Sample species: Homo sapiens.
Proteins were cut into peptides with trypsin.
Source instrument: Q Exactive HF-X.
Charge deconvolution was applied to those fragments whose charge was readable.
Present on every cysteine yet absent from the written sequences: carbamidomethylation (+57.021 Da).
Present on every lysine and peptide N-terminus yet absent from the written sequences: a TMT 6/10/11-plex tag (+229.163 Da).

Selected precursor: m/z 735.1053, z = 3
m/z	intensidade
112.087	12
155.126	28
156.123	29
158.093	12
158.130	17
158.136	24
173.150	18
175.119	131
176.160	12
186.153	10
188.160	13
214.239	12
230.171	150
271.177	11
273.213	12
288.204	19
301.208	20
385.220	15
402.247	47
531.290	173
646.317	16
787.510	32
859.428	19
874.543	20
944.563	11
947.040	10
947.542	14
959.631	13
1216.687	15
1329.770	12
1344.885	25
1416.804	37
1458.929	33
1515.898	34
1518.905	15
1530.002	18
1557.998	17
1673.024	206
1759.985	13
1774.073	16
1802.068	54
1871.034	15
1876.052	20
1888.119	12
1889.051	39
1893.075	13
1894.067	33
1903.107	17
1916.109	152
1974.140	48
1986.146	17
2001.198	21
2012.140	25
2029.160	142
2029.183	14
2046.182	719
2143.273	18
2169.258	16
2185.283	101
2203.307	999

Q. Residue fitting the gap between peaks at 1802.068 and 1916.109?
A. Gap 114.041: asparagine (N), residue mass 114.043.

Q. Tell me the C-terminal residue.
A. It is arginine (R).

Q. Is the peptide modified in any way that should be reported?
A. No, there is none to report.

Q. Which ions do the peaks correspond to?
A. 175.12 [y1] | 288.20 [y2] | 402.25 [y3] | 531.29 [y4] | 646.32 [y5] | 859.43 [y7] | 1216.69 [y8] | 1329.77 [y9] | 1416.80 [y10] | 1903.11 [y12] | 301.21 [b1] | 787.51 [b3] | 874.54 [b4] | 1344.89 [b6] | 1458.93 [b7] | 1558.00 [b8] | 1673.02 [b9] | 1802.07 [b10] | 1916.11 [b11] | 2029.18 [b12] | 158.09 [y1-NH3] | 271.18 [y2-NH3] | 385.22 [y3-NH3] | 273.21 [a1] | 1530.00 [a8] | 1774.07 [a10] | 1888.12 [a11] | 2001.20 [a12] | 2203.31 [precursor] | 112.09 [R-NH3 immonium] | 230.17 [cleaved tag]

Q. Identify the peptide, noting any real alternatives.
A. AKESLKNVDENIR
ID confidence: high

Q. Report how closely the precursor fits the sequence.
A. Compared with the calculated m/z (735.1053), the error amounts to 0.0 ppm.

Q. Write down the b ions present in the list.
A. b1, b3, b4, b6, b7, b8, b9, b10, b11 and b12.

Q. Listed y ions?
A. y1, y2, y3, y4, y5, y7, y8, y9, y10 and y12.